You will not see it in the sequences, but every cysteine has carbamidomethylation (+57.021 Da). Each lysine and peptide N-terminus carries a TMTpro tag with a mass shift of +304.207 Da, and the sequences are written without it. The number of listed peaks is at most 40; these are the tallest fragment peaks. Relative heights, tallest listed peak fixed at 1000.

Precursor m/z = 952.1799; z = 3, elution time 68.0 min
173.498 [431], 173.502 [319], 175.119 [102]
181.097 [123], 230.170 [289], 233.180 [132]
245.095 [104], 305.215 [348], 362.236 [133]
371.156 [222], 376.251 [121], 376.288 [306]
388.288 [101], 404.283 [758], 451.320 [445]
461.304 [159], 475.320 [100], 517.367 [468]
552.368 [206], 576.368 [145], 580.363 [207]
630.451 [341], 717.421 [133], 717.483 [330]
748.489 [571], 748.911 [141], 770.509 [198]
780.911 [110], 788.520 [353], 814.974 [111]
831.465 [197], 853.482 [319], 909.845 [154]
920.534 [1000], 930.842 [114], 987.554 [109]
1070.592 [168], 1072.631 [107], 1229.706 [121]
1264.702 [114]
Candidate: GVLNM(ox)SLTPSQGTHTFDPVTK
How sure: good
Monoisotopic mass: 2853.5192 Da; Precursor mass error: -0.5 ppm; Matched intensity: 21%; Source protein: AP-3 complex subunit mu-2 (Ap3m2, P53678)
Labelled peaks: 305.215 -> whole tag; 362.236 -> b1+; 451.320 -> y1+; 461.304 -> b2+; 552.368 -> y2+; 748.489 -> y4+; 930.842 -> p-CH4SO+++; 1072.631 -> b8-CH4SO+

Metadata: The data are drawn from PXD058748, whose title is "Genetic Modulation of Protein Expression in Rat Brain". The origin of the sample is Rattus norvegicus. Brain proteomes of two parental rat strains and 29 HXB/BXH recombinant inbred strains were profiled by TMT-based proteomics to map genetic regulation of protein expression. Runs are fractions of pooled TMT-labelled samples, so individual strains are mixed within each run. The sample: material: whole brain. The protease used was trypsin. Setup: Orbitrap Fusion, HCD.